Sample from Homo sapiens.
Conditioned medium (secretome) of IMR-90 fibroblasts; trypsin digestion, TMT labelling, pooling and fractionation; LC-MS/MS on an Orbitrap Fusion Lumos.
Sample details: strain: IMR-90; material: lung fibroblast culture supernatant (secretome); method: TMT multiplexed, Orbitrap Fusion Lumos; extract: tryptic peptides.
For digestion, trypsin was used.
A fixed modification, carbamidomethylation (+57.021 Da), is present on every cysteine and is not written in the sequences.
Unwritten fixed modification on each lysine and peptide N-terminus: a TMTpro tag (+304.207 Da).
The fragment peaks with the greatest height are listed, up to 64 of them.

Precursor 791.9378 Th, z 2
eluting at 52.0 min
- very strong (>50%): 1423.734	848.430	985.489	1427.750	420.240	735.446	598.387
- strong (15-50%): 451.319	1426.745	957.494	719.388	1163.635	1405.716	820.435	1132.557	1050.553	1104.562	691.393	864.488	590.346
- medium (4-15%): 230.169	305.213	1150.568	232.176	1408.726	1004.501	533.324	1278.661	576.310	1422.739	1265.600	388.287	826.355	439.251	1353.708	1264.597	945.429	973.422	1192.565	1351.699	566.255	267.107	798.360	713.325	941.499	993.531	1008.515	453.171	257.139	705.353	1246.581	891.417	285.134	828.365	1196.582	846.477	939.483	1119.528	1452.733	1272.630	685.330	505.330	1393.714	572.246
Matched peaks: 451.319: y(1) +K | 598.387: y(2) +F | 735.446: y(3) +H | 864.488: y(4) +E | 993.531: y(5) +E | 1050.553: y(6) +G | 1163.635: y(7) +L | 420.240: b(1) +D | 533.324: b(2) +L | 590.346: b(3) +G | 719.388: b(4) +E | 848.430: b(5) +E | 985.489: b(6) +H | 1132.557: b(7) +F | 846.477: y(4)-H2O | 505.330: a(2) | 691.393: a(4) | 820.435: a(5) | 957.494: a(6) | 1104.562: a(7) | 257.139: internal HF-CO | 267.107: internal EH | 285.134: internal HF | 453.171: internal GEEH | 305.213: tag ion
Candidates:
  DLGEEHFK - 99%
Chemical formula: C59[13C]14H113N13[15N]4O21; Calculated mass: 1581.8648 Da; Error: -2.4 ppm; Cleavages seen: 7 of 7; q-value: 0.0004; Measured neutral mass: 1581.861 Da; Order not fixed by the main ion series: none